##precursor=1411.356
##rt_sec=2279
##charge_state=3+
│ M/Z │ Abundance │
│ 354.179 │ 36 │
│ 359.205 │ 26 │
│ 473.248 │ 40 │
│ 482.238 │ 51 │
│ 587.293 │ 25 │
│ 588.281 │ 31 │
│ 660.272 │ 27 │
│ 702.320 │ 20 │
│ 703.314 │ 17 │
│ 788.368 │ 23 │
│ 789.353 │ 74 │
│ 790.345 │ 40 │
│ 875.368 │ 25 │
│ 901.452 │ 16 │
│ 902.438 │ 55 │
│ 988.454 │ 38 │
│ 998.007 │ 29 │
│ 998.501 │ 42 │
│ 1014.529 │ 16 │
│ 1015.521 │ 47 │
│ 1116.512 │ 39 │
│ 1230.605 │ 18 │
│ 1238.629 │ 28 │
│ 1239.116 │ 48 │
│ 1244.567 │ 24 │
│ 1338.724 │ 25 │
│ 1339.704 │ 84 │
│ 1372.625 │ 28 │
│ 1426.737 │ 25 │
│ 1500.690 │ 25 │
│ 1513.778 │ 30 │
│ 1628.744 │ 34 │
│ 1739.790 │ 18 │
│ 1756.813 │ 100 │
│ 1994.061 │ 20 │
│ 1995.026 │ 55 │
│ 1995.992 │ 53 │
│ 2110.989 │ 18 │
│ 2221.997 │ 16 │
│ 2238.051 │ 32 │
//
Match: HGSTNYSQLQQQQQQPQQQPQQQSSPQVIISN(deam)NNSPR - 50% / HGSTNYSQLQQQQQQPQQQPQQQSSPQVIISNN(deam)NSPR - 45%
Protein: PH domain-containing protein DDB_G0275795 (DDB_G0275795, Q1ZXL0); Location: 423-459; Taxon: Dictyostelium discoideum
Peak assignments for the first candidate: y3 = 359.205, y4 = 473.248, y5 = 587.293, y6 = 702.320, y7 = 789.353, y8 = 902.438, y9 = 1015.521, y12 = 1339.704, y13 = 1426.737, y14 = 1513.778, y18²⁺ = 998.007, y22²⁺ = 1238.629, b6 = 660.272, b8 = 875.368, b9 = 988.454, b10 = 1116.512, b11 = 1244.567, b12 = 1372.625, b13 = 1500.690, b14 = 1628.744, b15 = 1756.813, b19 = 2238.051, y9-NH3 = 998.501, b15-NH3 = 1739.790, int. QQP = 354.179, int. QQQP = 482.238

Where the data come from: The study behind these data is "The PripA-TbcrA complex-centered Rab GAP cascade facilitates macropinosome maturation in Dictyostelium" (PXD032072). Material from Dictyostelium discoideum was analysed. Anti-GFP immunoprecipitation from cell lysates, SDS-PAGE, lane cut into three slices, in-gel trypsin digestion; Easy-nLC1000 C18 120 min gradient, Q Exactive top-15 DDA HCD. Enzyme: trypsin. Fragmentation: HCD; instrument: Q Exactive.